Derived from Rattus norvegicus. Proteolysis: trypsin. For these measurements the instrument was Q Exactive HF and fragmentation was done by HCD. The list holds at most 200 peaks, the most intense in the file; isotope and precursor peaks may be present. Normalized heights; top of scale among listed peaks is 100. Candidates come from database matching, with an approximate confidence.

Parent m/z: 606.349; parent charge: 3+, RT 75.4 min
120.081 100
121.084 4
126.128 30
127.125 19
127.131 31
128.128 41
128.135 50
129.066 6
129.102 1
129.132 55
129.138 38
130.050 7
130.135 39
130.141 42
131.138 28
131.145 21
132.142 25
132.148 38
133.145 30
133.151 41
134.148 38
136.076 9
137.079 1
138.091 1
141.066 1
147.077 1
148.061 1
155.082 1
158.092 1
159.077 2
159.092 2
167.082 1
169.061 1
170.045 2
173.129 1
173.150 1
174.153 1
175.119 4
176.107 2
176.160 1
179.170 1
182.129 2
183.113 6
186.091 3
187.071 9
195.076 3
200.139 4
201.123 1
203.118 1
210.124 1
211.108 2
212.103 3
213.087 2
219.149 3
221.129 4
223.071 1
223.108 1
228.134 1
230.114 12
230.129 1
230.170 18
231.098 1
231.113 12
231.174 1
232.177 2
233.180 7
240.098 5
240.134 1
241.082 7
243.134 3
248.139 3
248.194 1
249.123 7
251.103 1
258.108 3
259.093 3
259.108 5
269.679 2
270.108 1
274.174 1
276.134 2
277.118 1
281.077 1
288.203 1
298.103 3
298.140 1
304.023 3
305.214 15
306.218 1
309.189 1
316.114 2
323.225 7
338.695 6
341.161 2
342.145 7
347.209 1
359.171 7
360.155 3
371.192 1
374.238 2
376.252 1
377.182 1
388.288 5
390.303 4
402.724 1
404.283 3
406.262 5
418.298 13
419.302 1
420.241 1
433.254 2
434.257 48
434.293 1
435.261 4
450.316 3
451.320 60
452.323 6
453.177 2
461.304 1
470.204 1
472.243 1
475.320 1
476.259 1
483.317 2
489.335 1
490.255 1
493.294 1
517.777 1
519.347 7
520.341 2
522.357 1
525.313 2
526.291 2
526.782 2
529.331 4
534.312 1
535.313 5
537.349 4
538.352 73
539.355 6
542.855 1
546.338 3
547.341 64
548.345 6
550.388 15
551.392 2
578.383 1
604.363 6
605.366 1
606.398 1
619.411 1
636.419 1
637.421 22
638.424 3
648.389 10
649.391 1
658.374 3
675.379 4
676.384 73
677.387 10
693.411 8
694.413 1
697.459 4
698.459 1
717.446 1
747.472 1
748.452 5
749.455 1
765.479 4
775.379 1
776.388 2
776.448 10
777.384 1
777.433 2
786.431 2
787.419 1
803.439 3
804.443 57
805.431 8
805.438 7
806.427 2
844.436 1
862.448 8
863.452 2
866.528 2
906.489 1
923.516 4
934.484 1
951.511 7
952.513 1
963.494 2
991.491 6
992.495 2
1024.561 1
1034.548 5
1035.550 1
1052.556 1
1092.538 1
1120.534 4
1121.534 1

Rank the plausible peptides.
(tmtpro)-ELEQFTQVSK(tmtpro)
Reliability: 99%

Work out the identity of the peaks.
* 120.081 = Imm-F
* 121.084 = Imm-F M+1
* 126.128 = reporter ion
* 127.125 = reporter ion
* 127.131 = reporter ion
* 128.128 = reporter ion
* 128.135 = reporter ion
* 129.132 = reporter ion
* 129.138 = reporter ion
* 130.135 = reporter ion
* 130.141 = reporter ion
* 131.138 = reporter ion
* 131.145 = reporter ion
* 132.142 = reporter ion
* 132.148 = reporter ion
* 133.145 = reporter ion
* 133.151 = reporter ion
* 134.148 = reporter ion
* 200.139 = int. QV-28
* 212.103 = int. TQ-18
* 221.129 = int. FT-28
* 228.134 = int. QV
* 230.114 = int. TQ
* 231.113 = int. FT-18
* 240.098 = int. EQ-18
* 243.134 = int. LE
* 248.139 = int. QF-28
* 249.123 = int. FT
* 258.108 = int. EQ
* 269.679 = y2^2+
* 276.134 = int. QF
* 305.214 = whole tag
* 306.218 = whole tag M+1
* 359.171 = int. QFT-18
* 371.192 = int. LEQ
* 374.238 = y4-18^2+
* 377.182 = int. QFT
* 406.262 = a1
* 434.257 = b1
* 434.293 = y1-17
* 435.261 = b1 M+1
* 451.320 = y1
* 452.323 = y1 M+1
* 519.347 = a2
* 520.341 = y2-18
* 529.331 = b2-18
* 538.352 = y2
* 539.355 = y2 M+1
* 547.341 = b2
* 548.345 = b2 M+1
* 619.411 = y3-18
* 637.421 = y3
* 638.424 = y3 M+1
* 648.389 = a3
* 649.391 = a3 M+1
* 658.374 = b3-18
* 676.384 = b3
* 677.387 = b3 M+1
* 747.472 = y4-18
* 748.452 = y4-17
* 749.455 = y4-17 M+1
* 765.479 = y4
* 776.448 = a4
* 786.431 = b4-18
* 787.419 = b4-17
* 804.443 = b4
* 866.528 = y5
* 923.516 = a5
* 934.484 = b5-17
* 951.511 = b5
* 952.513 = b5 M+1
* 1024.561 = a6
* 1034.548 = b6-18
* 1035.550 = b6-18 M+1
* 1052.556 = b6